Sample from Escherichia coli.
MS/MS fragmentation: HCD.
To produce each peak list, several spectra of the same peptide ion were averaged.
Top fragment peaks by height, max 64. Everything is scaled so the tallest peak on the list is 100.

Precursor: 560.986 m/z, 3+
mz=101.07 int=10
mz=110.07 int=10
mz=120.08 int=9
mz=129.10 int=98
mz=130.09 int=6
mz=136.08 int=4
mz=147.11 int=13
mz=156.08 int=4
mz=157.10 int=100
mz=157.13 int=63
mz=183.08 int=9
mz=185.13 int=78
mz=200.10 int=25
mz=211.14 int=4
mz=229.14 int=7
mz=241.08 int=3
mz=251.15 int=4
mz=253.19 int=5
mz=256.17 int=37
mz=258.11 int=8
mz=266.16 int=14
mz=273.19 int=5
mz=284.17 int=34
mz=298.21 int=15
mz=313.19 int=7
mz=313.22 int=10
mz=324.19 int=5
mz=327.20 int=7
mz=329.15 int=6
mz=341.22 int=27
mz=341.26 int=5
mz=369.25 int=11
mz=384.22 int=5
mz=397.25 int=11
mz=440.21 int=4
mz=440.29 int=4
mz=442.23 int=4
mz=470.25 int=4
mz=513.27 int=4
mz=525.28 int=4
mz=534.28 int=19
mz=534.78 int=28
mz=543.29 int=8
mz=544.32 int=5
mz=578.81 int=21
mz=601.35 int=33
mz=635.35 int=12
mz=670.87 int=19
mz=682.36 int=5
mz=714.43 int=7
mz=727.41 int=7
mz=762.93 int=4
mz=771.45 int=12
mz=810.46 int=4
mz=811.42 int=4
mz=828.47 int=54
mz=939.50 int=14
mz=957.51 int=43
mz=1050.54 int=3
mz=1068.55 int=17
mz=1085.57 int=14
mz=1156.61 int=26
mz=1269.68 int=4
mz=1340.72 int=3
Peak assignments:
101.07: imm(Q)
110.07: imm(H)
120.08: imm(F)
129.10: a1
130.09: y1-NH3
147.11: y1
157.10: b1
157.13: int AI-CO
185.13: int AI
200.10: int AQ
251.15: int IH
256.17: int AIA
258.11: int QE
266.16: y2-H2O
284.17: y2
298.21: int IAL
313.19: int LAQ
313.22: a3
329.15: int AQE
341.22: b3
369.25: int AIAL
384.22: int ALAQ
397.25: y3
442.23: int LAQE
470.25: y9-H2O^2
534.28: y10-H2O^2
534.78: y10-NH3^2
543.29: y10^2
544.32: y4
578.81: y11^2
601.35: y5
635.35: y12^2
670.87: y13^2
714.43: y6
727.41: y14^2
762.93: y15^2
771.45: y7
828.47: y8
939.50: y9-H2O
957.51: y9
1068.55: y10-NH3
1085.57: y10
1156.61: y11
1269.68: y12
1340.72: y13
ID: [Carbamyl]-LAIALAQEGGIGFIHK
Estimated probability: 99%
Chemical formula: C77H125N21O21
Theoretical neutral mass: 1679.9359 Da
Protein's organism: Escherichia coli
Residues the ladder does not order: none